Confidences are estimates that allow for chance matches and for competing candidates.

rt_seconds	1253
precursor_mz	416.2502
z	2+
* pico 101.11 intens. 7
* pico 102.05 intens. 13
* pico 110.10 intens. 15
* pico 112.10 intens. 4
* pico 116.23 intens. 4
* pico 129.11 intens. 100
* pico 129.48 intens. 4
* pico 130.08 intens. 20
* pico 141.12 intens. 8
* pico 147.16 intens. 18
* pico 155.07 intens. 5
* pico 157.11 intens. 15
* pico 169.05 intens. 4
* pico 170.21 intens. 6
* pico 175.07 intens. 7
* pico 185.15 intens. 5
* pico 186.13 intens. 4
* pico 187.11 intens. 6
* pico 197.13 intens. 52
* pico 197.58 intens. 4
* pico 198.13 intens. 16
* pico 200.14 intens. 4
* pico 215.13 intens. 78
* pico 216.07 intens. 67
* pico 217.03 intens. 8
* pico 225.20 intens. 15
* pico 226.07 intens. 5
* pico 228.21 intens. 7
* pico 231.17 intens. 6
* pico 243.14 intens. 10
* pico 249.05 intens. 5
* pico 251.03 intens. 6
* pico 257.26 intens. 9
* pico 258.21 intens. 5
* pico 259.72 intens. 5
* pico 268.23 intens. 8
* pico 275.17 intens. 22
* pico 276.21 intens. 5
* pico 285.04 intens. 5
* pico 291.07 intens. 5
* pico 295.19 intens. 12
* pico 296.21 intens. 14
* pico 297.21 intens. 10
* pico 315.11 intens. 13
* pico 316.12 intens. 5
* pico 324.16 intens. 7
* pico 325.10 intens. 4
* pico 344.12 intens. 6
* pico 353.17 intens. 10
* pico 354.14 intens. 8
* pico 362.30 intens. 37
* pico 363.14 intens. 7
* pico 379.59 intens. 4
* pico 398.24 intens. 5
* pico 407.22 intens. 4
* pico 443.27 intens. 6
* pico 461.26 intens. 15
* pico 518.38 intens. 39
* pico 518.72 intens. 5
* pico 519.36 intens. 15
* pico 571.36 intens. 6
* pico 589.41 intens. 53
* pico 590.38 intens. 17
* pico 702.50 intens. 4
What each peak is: y1 +K (147.16) | y2 +K (275.17) | y3 +S (362.30) | y4 +V (461.26) | y4²⁺ (231.17) | y5 +G (518.38) | y5²⁺ (259.72) | y6 +A (589.41) | y6²⁺ (295.19) | y7 +L (702.50) | b2 +EL (243.14) | y1-H2O (129.11) | y2-H2O (257.26) | y4-H2O (443.27) | y6-H2O (571.36) | b2-H2O (225.20) | b3-H2O (296.21) | b4-H2O (353.17) | a1 (102.05) | a2 (215.13) | y3+i (363.14) | y6+i (590.38)
Call: ELAGVSKK [almost certain, 99%]
PTMs: none
Formula: C36H66N10O12
Theoretical neutral mass: 830.4862 Da
Mass error: -0.4 ppm
Bond coverage: 7 of 7
From protein: Uncharacterized protein (CHLRE_08g358548v5, A0A2K3DG75)
Neutral mass: 830.486 Da
Order not fixed by the main ion series: none

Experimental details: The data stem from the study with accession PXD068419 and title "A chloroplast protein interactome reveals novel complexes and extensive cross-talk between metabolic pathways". organism=Chlamydomonas reinhardtii. The sample: material: cells; genotype: expressing Venus-3xFLAG-tagged chloroplast protein; treatment: anti-FLAG affinity purification; medium: TP medium, air bubbling, 150 umol photons m-2 s-1 light; extract: FLAG pull-down eluate, in-gel tryptic digest. The peptides come from proteins digested with trypsin. Spectra were acquired on Orbitrap Fusion Lumos. MS2 resolution: low (0.5 m/z tolerance).